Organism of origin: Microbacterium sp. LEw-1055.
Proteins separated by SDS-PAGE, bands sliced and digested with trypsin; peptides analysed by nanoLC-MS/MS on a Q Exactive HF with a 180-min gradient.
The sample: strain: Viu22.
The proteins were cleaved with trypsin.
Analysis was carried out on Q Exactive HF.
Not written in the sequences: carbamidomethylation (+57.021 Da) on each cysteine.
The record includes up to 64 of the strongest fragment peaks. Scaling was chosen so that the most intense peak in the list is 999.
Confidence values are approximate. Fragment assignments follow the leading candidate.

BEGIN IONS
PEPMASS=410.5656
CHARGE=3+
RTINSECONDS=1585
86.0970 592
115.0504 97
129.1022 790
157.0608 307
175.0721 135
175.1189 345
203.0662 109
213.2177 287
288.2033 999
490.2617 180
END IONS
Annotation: imm. L/I 86.0970, a2 175.0721, y1 175.1189, b2 203.0662, y2 288.2033, y4 490.2617
Peptide: SDKKPALSDLR (confidence 90%)
Modified residues: none
Monoisotopic mass: 1228.6776 Da
Share of listed intensity explained: 61%
Backbone bonds with an ion: 4 of 10
Observed mass: 1228.675 Da
Stretches of unproven order: S1-D2, K3-L7, S8-D9